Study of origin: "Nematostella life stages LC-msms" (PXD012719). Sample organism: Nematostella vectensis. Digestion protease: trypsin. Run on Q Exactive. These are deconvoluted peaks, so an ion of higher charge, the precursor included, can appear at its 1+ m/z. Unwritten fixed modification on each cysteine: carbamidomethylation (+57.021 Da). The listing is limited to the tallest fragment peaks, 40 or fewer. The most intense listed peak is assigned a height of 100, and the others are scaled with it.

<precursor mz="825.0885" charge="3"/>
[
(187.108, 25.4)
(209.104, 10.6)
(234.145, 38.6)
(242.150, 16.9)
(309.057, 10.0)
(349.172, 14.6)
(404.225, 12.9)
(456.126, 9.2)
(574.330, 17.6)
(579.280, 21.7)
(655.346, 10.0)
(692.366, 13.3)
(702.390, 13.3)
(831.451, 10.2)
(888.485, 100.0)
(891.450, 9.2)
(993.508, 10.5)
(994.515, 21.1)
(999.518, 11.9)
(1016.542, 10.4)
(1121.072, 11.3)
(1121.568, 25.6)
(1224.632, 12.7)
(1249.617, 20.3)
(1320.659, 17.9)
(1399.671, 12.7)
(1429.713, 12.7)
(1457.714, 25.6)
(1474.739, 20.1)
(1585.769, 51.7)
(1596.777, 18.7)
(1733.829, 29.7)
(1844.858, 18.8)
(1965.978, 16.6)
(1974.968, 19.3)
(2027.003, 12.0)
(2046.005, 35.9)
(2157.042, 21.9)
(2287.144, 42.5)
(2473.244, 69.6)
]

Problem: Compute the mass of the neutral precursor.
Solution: Take the m/z, subtract 1.00728, multiply what remains by 3, and you get 2472.244 Da.

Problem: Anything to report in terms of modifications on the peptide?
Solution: Nope.

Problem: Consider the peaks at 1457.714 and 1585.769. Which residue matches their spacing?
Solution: The observed gap, 128.055, agrees with the residue mass of glutamine (Q), 128.059.

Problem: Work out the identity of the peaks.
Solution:
234.15	y2
349.17	y3
579.28	y5
692.37	y6
888.49	y8
1016.54	y9
1224.63	y11
1596.78	y15
1733.83	y16
1974.97	y18
2046.01	y19
2287.14	y21
187.11	b2
1249.62	b12
1320.66	b13
1457.71	b14
1585.77	b15
891.45	b17^2+
999.52	y9-NH3
1844.86	y17-NH3
2157.04	y20-NH3
1429.71	a14
2473.24	precursor
209.10	internal HA
242.15	internal LQ
655.35	internal PVIMVD

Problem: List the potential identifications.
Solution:
1) SVLQALQHAEGDAHQPVIMVDSK | 99%

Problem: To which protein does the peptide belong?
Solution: Asparagine--tRNA ligase, cytoplasmic (NEMVEDRAFT_v1g184858, A7S2H8), residues 45 to 67.

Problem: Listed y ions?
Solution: y2, y3, y5, y6, y8, y9, y11, y15, y16, y18, y19 and y21.

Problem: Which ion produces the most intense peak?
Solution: At m/z 888.485: y8, corresponding to the last 8 residues (PVIMVDSK), charge 1+.